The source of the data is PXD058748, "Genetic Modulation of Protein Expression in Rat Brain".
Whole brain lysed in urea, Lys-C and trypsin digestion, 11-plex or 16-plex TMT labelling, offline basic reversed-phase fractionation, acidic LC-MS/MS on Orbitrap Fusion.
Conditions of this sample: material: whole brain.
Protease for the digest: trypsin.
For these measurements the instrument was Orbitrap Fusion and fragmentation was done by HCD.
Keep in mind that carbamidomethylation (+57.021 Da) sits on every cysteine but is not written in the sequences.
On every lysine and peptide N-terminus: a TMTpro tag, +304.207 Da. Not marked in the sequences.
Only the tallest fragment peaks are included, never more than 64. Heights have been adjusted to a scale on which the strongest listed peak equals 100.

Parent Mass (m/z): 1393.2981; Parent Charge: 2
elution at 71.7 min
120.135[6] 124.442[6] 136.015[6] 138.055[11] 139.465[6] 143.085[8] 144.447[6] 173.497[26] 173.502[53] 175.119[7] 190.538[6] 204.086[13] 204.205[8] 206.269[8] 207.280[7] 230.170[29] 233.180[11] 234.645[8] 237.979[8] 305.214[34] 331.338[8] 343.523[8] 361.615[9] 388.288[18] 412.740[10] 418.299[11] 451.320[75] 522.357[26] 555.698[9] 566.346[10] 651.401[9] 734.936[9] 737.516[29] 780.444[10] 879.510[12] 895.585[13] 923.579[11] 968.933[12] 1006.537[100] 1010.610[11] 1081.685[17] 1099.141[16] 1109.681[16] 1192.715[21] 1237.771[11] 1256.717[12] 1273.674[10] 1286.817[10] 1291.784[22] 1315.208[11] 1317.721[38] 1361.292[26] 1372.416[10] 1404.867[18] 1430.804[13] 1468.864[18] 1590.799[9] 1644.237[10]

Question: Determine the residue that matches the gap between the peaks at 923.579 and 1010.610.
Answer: The gap equals 87.031 and corresponds to serine (S), which has a residue mass of 87.032.

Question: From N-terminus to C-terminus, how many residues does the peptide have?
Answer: Residue count: 17.

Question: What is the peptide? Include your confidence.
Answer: KGESVM(+15.99)VLPTLPEEEAK 99%

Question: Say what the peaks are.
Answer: whole tag = 305.21, y1 = 451.32, y2 = 522.36, y3 = 651.40, b8(2+) = 734.94, b1 = 737.52, y4 = 780.44, a3 = 895.59, b3 = 923.58, y6 = 1006.54, b4 = 1010.61, a5 = 1081.69, b5 = 1109.68, b6-CH4SO = 1192.72, b6 = 1256.72, b7-CH4SO = 1291.78, y9 = 1317.72, precursor-CH4SO(2+) = 1361.29, b8-CH4SO = 1404.87, y10 = 1430.80, b8 = 1468.86